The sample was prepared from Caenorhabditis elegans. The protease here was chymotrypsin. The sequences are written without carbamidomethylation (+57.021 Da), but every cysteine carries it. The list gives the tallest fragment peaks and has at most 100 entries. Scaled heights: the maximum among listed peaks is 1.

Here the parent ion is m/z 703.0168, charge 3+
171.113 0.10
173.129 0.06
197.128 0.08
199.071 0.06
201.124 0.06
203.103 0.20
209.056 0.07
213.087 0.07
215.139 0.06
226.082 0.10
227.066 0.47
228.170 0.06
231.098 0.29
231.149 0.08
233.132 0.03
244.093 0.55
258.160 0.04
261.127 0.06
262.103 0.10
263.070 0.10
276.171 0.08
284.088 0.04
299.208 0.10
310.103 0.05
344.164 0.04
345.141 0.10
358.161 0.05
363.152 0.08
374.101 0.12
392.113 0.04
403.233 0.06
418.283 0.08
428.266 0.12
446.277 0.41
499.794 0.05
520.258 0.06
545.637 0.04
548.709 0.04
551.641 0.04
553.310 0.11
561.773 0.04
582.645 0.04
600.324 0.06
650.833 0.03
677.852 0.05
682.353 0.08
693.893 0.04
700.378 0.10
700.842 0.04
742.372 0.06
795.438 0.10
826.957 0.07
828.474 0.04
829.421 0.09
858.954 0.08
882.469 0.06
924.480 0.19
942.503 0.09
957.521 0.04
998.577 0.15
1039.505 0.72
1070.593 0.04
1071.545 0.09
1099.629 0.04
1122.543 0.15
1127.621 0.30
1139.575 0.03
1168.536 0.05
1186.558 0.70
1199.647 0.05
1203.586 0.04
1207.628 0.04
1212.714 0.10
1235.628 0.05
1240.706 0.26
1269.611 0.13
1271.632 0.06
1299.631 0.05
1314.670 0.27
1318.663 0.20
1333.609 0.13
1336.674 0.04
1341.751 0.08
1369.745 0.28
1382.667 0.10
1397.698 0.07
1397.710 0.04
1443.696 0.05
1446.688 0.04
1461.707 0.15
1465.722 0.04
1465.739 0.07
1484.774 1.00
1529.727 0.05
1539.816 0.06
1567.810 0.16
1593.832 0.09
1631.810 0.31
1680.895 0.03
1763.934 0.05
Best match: AVKFPARIDELEDM[Oxidation]LTEN
Est. probability: 0.99
Calculated mass: 2106.0303 Da
Precursor mass error: -0.8 ppm
Protein's organism: Caenorhabditis elegans
Measured neutral mass: 2106.029 Da
Cleavage: one end was not made by the enzyme
Order not fixed by the main ion series: A1-V2, P5-D9, E17-N18
Fragment matches:
b2: 171.113
y2-18: 244.093
y2: 262.103
b3: 299.208
y3-18: 345.141
int. IDE: 358.161
y3: 363.152
int. EDM[Oxidation]-18: 374.101
int. EDM[Oxidation]: 392.113
a4: 418.283
b4-18: 428.266
b4: 446.277
b9^2: 499.794
int. PARID: 553.310
int. PARIDE: 682.353
b9: 998.577
a10: 1099.629
b10: 1127.621
a11: 1212.714
b11: 1240.706
a12: 1341.751
b12: 1369.745
b13: 1484.774
b14-64: 1567.810
b14: 1631.810
b15-64: 1680.895